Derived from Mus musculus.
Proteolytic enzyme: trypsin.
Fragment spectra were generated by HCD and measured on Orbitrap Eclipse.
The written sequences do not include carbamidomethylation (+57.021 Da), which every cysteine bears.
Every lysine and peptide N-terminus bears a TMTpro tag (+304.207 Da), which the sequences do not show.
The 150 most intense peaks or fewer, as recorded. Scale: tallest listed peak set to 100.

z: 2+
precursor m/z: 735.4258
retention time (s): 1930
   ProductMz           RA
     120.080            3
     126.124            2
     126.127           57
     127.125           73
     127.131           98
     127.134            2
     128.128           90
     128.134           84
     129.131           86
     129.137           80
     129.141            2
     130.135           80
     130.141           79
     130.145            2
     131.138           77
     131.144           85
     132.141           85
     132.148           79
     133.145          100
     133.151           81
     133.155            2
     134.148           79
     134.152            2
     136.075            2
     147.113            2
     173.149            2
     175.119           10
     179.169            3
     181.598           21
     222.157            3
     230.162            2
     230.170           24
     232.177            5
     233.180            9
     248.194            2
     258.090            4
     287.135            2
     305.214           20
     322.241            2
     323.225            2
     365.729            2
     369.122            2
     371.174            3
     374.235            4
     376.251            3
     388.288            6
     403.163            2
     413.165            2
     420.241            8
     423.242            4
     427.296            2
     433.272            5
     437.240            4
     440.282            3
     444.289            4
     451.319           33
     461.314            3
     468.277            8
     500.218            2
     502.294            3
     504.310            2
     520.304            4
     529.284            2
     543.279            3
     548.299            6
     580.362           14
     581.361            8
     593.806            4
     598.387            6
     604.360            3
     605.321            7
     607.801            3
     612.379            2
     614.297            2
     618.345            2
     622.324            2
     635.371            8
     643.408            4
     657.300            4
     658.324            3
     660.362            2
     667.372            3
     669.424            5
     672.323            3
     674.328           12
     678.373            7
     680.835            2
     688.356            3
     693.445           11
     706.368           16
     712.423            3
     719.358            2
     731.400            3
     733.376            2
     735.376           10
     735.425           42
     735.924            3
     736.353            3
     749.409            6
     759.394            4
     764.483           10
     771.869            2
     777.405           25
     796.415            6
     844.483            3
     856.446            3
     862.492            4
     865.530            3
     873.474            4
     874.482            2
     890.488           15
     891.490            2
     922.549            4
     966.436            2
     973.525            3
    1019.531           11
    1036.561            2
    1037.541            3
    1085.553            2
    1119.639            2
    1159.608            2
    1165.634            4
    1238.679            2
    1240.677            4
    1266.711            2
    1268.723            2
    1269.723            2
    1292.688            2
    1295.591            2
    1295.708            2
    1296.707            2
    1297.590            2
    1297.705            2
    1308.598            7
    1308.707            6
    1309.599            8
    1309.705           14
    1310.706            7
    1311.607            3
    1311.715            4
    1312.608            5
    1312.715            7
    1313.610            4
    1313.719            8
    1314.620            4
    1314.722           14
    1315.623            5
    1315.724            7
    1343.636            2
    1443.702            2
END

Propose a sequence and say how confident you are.
S(+27.99)QGTALEK
Confidence: probable, 90%

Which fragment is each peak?
y1	451.319
y2	580.362
y3	693.445
y4	764.483
y5	865.530
y5^2	433.272
y6	922.549
b1	420.241
b2	548.299
b3	605.321
b4	706.368
b5	777.405
b6	890.488
b7	1019.531
y4-17^2	374.235
b4-18	688.356
b5-18	759.394
a2	520.304
a4	678.373
a5	749.409
a6	862.492
prec^2	735.425
int(QGT)	287.135
intact tag	305.214
reporter	126.124
reporter	126.127
reporter	127.125
reporter	127.131
reporter	127.134
reporter	128.128
reporter	128.134
reporter	129.131
reporter	129.137
reporter	129.141
reporter	130.135
reporter	130.141
reporter	130.145
reporter	131.138
reporter	131.144
reporter	132.141
reporter	132.148
reporter	133.145
reporter	133.151
reporter	133.155
reporter	134.148
reporter	134.152
y2 M+1	581.361
prec^2 M+1	735.924
b6 M+1	891.490

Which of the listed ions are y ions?
y1, y2, y3, y4, y5 and y6.